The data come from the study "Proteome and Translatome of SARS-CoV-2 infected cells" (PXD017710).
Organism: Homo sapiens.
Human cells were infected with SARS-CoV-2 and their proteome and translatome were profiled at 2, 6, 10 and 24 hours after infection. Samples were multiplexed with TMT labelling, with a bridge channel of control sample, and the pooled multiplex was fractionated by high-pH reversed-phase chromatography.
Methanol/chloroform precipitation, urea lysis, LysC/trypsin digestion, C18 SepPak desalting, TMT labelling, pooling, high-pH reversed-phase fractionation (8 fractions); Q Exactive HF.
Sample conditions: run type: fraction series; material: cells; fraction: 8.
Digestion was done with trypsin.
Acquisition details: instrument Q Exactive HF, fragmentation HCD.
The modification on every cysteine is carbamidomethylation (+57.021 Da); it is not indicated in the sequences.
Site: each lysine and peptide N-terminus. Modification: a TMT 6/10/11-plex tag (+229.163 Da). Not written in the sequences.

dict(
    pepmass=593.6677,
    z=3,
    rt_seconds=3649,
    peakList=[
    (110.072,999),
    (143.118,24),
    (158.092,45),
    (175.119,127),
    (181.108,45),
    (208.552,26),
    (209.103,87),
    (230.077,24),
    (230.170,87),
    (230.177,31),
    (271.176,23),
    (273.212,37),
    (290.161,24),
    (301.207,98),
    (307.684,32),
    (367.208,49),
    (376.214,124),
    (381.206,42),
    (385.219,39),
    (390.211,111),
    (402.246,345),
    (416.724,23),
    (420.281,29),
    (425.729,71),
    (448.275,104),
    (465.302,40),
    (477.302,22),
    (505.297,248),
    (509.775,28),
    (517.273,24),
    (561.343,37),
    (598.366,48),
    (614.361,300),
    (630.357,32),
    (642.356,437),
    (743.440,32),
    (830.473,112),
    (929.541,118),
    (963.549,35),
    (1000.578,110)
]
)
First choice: AFGHHAVSLLDGGLR (secure)
Mods: only the fixed ones; Molecular formula: C77[13C]4H128N23[15N]O21; Theoretical neutral mass: 1777.9790 Da; Explained intensity: 89%; Cleavages seen: 12 of 14; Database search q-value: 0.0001; Organism: Homo sapiens; Precursor neutral mass: 1777.981 Da; Order not fixed by the main ion series: G12-L14
Peak labels: 110.072 (imm. H), 158.092 (y1-NH3), 175.119 (y1), 181.108 (internal HA-CO), 209.103 (internal HA), 230.077 (internal DGG), 230.170 (tag ion), 271.176 (y2-NH3), 273.212 (a1), 301.207 (b1), 381.206 (b5-H2O(2+)), 385.219 (y4-NH3), 390.211 (b5(2+)), 402.246 (y4), 416.724 (b6-H2O(2+)), 420.281 (a2), 425.729 (b6(2+)), 448.275 (b2), 477.302 (a3), 505.297 (b3), 509.775 (b8-H2O(2+)), 517.273 (y5), 614.361 (a4), 630.357 (y6), 642.356 (b4), 743.440 (y7), 830.473 (y8), 929.541 (y9), 1000.578 (y10)